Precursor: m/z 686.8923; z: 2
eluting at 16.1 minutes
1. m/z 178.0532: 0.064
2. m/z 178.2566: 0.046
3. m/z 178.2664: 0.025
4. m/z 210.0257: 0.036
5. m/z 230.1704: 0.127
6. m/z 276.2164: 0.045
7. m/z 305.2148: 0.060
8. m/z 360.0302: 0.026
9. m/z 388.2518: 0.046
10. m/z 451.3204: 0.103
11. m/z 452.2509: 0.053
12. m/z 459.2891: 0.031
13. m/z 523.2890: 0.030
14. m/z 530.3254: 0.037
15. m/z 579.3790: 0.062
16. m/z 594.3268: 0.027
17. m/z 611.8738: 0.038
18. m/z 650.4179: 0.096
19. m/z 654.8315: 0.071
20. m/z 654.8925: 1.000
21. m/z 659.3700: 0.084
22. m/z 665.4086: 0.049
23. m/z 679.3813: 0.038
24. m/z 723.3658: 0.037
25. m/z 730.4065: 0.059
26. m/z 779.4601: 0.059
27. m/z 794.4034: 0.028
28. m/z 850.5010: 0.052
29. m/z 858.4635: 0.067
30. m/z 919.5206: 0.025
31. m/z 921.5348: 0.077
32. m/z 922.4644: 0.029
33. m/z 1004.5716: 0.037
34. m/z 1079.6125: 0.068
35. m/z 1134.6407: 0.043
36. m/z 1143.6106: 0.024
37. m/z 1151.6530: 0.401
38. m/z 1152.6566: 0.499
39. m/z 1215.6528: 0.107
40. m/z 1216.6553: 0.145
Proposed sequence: (+304.21)-M(+15.99)AAEAQK(+304.21)
Confidence: high, 99%
Theoretical neutral mass: 1371.7677 Da
Precursor mass error: +1.7 ppm
Share of listed intensity explained: 50%
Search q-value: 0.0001
Protein match: Myosin-7 (Myh7, Q91Z83)
Protein positions: 1635-1641
Observed mass: 1371.770 Da
Stretches of unproven order: none
Peak labels: 305.2148 cleaved tag; 451.3204 y1; 452.2509 b1; 459.2891 b2-CH4SO; 523.2890 b2; 530.3254 b3-CH4SO; 579.3790 y2; 594.3268 b3; 650.4179 y3; 654.8925 precursor-CH4SO 2+; 659.3700 b4-CH4SO; 723.3658 b4; 730.4065 b5-CH4SO; 779.4601 y4; 794.4034 b5; 850.5010 y5; 858.4635 b6-CH4SO; 921.5348 y6; 922.4644 b6

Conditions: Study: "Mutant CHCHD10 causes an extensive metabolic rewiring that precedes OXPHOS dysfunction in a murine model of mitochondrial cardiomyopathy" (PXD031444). Derived from Mus musculus. The peptides result from digestion with trypsin. Recorded with HCD fragmentation (instrument: Orbitrap Fusion Lumos).